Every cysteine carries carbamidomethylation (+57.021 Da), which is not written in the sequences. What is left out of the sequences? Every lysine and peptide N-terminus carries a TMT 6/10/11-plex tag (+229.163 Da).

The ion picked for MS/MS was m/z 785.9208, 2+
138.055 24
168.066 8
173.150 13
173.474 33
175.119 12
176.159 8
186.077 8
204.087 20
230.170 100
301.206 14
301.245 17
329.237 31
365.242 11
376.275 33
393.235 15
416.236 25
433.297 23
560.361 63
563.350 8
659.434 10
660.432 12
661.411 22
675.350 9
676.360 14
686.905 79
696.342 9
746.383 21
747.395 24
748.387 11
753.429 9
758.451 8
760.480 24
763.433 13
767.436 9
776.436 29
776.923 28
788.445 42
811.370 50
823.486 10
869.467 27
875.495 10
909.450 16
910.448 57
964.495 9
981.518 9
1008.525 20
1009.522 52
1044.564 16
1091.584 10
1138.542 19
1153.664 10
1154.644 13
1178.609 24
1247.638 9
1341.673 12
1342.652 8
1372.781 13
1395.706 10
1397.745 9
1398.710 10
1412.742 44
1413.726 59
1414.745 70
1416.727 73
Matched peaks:
376.275,y1 +K
433.297,y2 +G
661.411,y4 +VE
760.480,y5 +V
875.495,y6 +D
1091.584,y8 +SE
1178.609,y9 +S
393.235,b1 +Y
696.342,b4 +SSE
811.370,b5 +D
910.448,b6 +V
1009.522,b7 +V
1138.542,b8 +E
365.242,a1
981.518,a7
776.923,parent-H2O++
230.170,cleaved tag
Possible peptides:
#1 YSSEDVVEGK | confident, 99%
Elemental formula: C63[13C]8H113N13[15N]2O24
Error: -1.4 ppm
Bonds covered: 8 of 9
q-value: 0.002
Measured neutral mass: 1569.827 Da
Order taken from the database: S3-E4

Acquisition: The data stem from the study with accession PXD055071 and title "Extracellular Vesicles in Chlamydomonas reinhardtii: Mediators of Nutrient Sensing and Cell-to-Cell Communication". Sample from Chlamydomonas reinhardtii. Sample details: material: extracellular vesicles from culture medium. Digestion: trypsin. The instrument in this experiment was Orbitrap Fusion; ions were fragmented by HCD.